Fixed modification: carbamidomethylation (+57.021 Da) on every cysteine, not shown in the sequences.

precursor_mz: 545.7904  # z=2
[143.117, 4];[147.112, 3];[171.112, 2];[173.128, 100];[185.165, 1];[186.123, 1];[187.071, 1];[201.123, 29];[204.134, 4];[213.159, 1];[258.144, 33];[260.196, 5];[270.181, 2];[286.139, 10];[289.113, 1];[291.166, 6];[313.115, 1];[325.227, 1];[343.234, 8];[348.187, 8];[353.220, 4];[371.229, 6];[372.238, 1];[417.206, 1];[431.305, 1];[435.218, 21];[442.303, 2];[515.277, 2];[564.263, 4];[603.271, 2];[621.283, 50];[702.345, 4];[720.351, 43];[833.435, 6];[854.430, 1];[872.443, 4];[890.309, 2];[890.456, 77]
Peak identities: a2 173.13 | y10 890.46 | y7 621.28 | y8 720.35 | b3 258.14 | b2 201.12 | y5 435.22 | internal-VGE 286.14 | y4 348.19 | a4 343.23 | y3 291.17 | b4 371.23 | y9 833.44 | y6 564.26 | internal-GL-CO 143.12 | b4-H2O 353.22 | y2 204.13 | y10-H2O 872.44 | y8-H2O 702.35 | y1 147.11 | internal-VGL 270.18 | internal-GL 171.11 | y7-H2O 603.27 | y5-H2O 417.21 | internal-LV 213.16 | internal-SGSG 289.11 | internal-LV-CO 185.17 | y2-H2O 186.12 | internal-GE 187.07
Assignment: TVGLVGESGSGK 99%
Modified residues: none
Molecular formula: C45H79N13O18
Mass error: -0.3 ppm
Matched intensity: 96%
Bond coverage: 10 of 11

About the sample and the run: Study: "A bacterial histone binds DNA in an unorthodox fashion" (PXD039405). Sample conditions: organism: Bdellovibrio bacteriovorus; material: cells; extract: whole cell extract; method: Q Exactive, HCD, 120 min gradient. Protease for the digest: trypsin. The data were collected using HCD fragmentation.